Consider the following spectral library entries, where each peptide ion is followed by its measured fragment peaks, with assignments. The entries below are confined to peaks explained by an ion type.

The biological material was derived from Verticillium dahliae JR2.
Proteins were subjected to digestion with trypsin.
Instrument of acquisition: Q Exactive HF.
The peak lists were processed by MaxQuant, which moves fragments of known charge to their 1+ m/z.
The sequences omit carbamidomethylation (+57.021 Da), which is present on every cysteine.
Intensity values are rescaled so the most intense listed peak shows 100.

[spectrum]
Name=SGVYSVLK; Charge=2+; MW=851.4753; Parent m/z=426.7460
| ProductMz | Abund | annotation |
| ---: | ---: | ---: |
| 60.045 | 27 | a1 |
| 72.081 | 100 | Imm-V |
| 84.081 | 25 | Imm-K-NH3 |
| 86.097 | 53 | Imm-L/I |
| 101.108 | 2 | Imm-K |
| 117.066 | 14 | a2 |
| 129.102 | 38 | y1-H2O |
| 130.086 | 13 | y1-NH3 |
| 136.076 | 44 | Imm-Y |
| 145.061 | 19 | b2 |
| 147.113 | 23 | y1 |
| 187.108 | 2 | int(SV) |
| 216.135 | 3 | a3 |
| 244.129 | 13 | b3 |
| 260.197 | 29 | y2 |
| 332.160 | 19 | int(VYS-H2O) |
| 350.169 | 9 | int(VYS) |
| 446.298 | 19 | y4 |
| 609.361 | 55 | y5 |
| 708.428 | 7 | y6 |
Confidence: confident

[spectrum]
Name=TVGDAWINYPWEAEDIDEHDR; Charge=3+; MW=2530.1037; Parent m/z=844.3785
| ProductMz | Abund | annotation |
| ---: | ---: | ---: |
| 175.119 | 9 | y1 |
| 201.123 | 15 | b2 |
| 413.182 | 8 | int(PWE) |
| 427.203 | 7 | y3 |
| 430.170 | 6 | int(GDAW) |
| 539.225 | 6 | y4-NH3 |
| 556.247 | 12 | y4 |
| 612.272 | 9 | b6-H2O |
| 671.276 | 12 | y5 |
| 784.356 | 14 | y6 |
| 899.383 | 13 | y7 |
| 1028.432 | 12 | y8 |
| 1099.465 | 24 | y9 |
| 1228.505 | 20 | y10 |
| 1414.588 | 10 | y11 |
| 1511.636 | 100 | y12 |
| 1674.692 | 16 | y13 |
Confidence: confident

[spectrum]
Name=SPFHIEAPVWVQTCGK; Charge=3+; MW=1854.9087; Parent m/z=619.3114
| ProductMz | Abund | annotation |
| ---: | ---: | ---: |
| 129.102 | 24 | y1-H2O |
| 130.086 | 8 | y1-NH3 |
| 147.113 | 14 | y1 |
| 159.092 | 100 | Imm-W |
| 169.133 | 16 | int(PV-CO) |
| 186.123 | 8 | y2-H2O |
| 197.129 | 10 | int(PV) |
| 204.134 | 19 | y2 |
| 228.134 | 10 | int(VQ) |
| 364.164 | 28 | y3 |
| 431.196 | 13 | y7-NH3 2+ |
| 465.212 | 46 | y4 |
| 469.218 | 13 | b4 |
| 575.263 | 16 | y5-H2O |
| 576.244 | 47 | y5-NH3 |
| 582.306 | 17 | b5 |
| 593.273 | 51 | y5 |
| 692.342 | 72 | y6 |
| 695.352 | 14 | int(PFHIEA) |
| 711.348 | 21 | b6 |
| 782.384 | 87 | b7 |
| 878.421 | 63 | y7 |
| 879.438 | 16 | b8 |
| 978.504 | 47 | b9 |
| 1164.588 | 9 | b10 |
Confidence: confident

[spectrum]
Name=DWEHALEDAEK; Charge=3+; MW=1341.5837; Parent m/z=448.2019
| ProductMz | Abund | annotation |
| ---: | ---: | ---: |
| 102.055 | 26 | Imm-E |
| 110.072 | 40 | Imm-H |
| 129.103 | 58 | y1-H2O |
| 130.087 | 46 | y1-NH3 |
| 147.113 | 72 | y1 |
| 157.133 | 13 | int(AL-CO) |
| 159.092 | 23 | Imm-W |
| 185.128 | 8 | int(AL) |
| 201.086 | 9 | int(AE) |
| 209.102 | 9 | int(HA) |
| 249.098 | 49 | int(EH-H2O) |
| 258.145 | 22 | y2-H2O |
| 267.110 | 45 | int(EH) |
| 274.119 | 100 | a2 |
| 276.155 | 15 | y2 |
| 284.104 | 18 | b2-H2O |
| 302.115 | 12 | b2 |
| 320.134 | 29 | int(EHA-H2O) |
| 338.147 | 19 | int(EHA) |
| 347.192 | 38 | y3 |
| 462.219 | 34 | y4 |
| 512.241 | 34 | y9-H2O 2+ |
| 573.252 | 13 | y5-H2O |
| 591.263 | 47 | y5 |
| 639.252 | 14 | b5 |
| 704.348 | 38 | y6 |
| 775.383 | 54 | y7 |
| 912.443 | 42 | y8 |
| 1041.483 | 15 | y9 |
Confidence: confident

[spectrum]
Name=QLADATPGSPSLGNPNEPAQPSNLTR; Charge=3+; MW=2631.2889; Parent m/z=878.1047
| ProductMz | Abund | annotation |
| ---: | ---: | ---: |
| 212.104 | 12 | int(NP) |
| 214.155 | 5 | a2 |
| 242.114 | 3 | int(PGS) |
| 242.150 | 4 | b2 |
| 276.166 | 4 | y2 |
| 296.161 | 4 | b3-NH3 |
| 297.156 | 9 | int(PAQ) |
| 313.150 | 2 | int(QPS) |
| 341.146 | 19 | int(PNE) |
| 344.191 | 3 | y6 2+ |
| 355.198 | 1 | int(PSLG) |
| 399.218 | 2 | y7-H2O 2+ |
| 410.202 | 4 | b4-H2O |
| 411.186 | 6 | b4-NH3 |
| 481.241 | 1 | b5-H2O |
| 482.226 | 4 | b5-NH3 |
| 499.250 | 2 | b5 |
| 582.290 | 7 | b6-H2O |
| 583.274 | 8 | b6-NH3 |
| 600.300 | 9 | b6 |
| 637.292 | 5 | int(PNEPAQ) |
| 653.331 | 2 | y12-H2O 2+ |
| 687.380 | 70 | y6 |
| 710.344 | 16 | y13-H2O 2+ |
| 815.438 | 7 | y7 |
| 823.395 | 6 | b9-H2O |
| 841.405 | 5 | b9 |
| 869.447 | 9 | y8-NH3 |
| 886.470 | 7 | y8 |
| 896.456 | 7 | y17 2+ |
| 983.527 | 100 | y9 |
| 1094.552 | 3 | y10-H2O |
| 1112.574 | 9 | y10 |
| 1226.613 | 4 | y11 |
| 1306.626 | 3 | y12-NH3 |
| 1309.632 | 2 | b14 |
| 1323.666 | 47 | y12 |
| 1494.716 | 8 | y14 |
| 2032.986 | 8 | y20 |
Confidence: confident